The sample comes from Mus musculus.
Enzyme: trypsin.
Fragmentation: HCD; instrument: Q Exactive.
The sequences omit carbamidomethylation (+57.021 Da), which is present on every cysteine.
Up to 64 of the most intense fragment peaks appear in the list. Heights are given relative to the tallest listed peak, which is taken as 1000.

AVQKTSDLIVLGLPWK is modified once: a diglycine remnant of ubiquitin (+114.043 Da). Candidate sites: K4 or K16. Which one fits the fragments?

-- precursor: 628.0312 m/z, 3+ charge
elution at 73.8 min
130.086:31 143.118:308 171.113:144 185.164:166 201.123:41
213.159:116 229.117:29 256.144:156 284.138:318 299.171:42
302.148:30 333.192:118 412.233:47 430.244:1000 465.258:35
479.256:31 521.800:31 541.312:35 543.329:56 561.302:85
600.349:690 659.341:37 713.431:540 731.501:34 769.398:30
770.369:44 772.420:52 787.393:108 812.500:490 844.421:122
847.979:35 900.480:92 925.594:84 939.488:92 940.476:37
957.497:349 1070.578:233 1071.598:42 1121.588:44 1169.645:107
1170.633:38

The site is K4, that is, AVQK[+114.0429]TSDLIVLGLPWK. Checked against y3 at 430.244, y5 at 600.349 and y6 at 713.431: K4 fits, no fit for K16.

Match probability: 99%
Ions assigned: 333.192 = y2, 430.244 = y3, 543.329 = y4, 600.349 = y5, 713.431 = y6, 812.500 = y7, 925.594 = y8, 171.113 = b2, 299.171 = b3, 541.312 = b4, 844.421 = b7, 957.497 = b8, 479.256 = b8^2, 1070.578 = b9, 1169.645 = b10, 130.086 = y1-NH3, 412.233 = y3-H2O, 847.979 = y14-NH3^2, 939.488 = b8-H2O, 940.476 = b8-NH3, 143.118 = a2, 185.164 = IV-CO internal, 201.123 = DL-CO internal, 213.159 = IV internal, 229.117 = DL internal, 256.144 = PW-CO internal, 284.138 = PW internal